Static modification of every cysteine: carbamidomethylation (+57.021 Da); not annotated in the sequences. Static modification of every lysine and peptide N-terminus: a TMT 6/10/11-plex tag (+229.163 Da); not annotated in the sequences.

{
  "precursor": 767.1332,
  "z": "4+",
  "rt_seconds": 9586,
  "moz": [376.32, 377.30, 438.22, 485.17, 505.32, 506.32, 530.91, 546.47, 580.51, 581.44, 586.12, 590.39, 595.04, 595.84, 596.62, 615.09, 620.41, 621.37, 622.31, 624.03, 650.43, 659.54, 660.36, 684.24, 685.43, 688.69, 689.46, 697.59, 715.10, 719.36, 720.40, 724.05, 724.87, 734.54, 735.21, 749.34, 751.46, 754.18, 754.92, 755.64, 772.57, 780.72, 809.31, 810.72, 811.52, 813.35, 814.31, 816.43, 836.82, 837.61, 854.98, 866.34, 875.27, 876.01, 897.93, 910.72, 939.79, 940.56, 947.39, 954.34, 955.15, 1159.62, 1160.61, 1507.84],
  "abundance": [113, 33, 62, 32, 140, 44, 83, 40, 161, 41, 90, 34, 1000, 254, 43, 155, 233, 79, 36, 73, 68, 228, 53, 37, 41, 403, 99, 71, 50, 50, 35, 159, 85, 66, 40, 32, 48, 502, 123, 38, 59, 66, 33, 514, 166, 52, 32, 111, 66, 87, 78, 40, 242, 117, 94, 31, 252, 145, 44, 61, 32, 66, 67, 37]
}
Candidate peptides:
1. AECLEDLVSFIIEEPPQDMDEK: very high, 99%
PTMs: only the fixed ones
Monoisotopic mass: 3064.5027 Da
Share of listed intensity explained: 56%
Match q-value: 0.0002
Source protein: Serine/threonine-protein phosphatase 6 regulatory subunit 3 (PPP6R3, Q5H9R7)
Order taken from the database: A1-C3, L4-D6, F10-I11, P16-D18
Ion assignments: 376.32 y1, 377.30 y1 isotope, 505.32 y2, 506.32 y2 isotope, 530.91 b7^2, 546.47 y7^2, 580.51 b8^2, 590.39 b3, 595.04 y8^2, 620.41 y3, 621.37 y3 isotope, 659.54 y9^2, 685.43 b4-H2O, 724.05 y10^2, 751.46 y4, 754.18 b11^2, 780.72 y11^2, 810.72 b12^2, 875.27 b13^2, 910.72 y13^2, 939.79 b14^2, 947.39 b6, 954.34 y14^2, 1159.62 b8

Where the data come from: The sample was prepared from Homo sapiens. The sample: fraction: 2. The peptides result from digestion with trypsin. The fragmentation method was CID, and the measurements were made on Orbitrap Fusion Lumos. Low-resolution MS/MS; allow 0.5 m/z on fragment masses.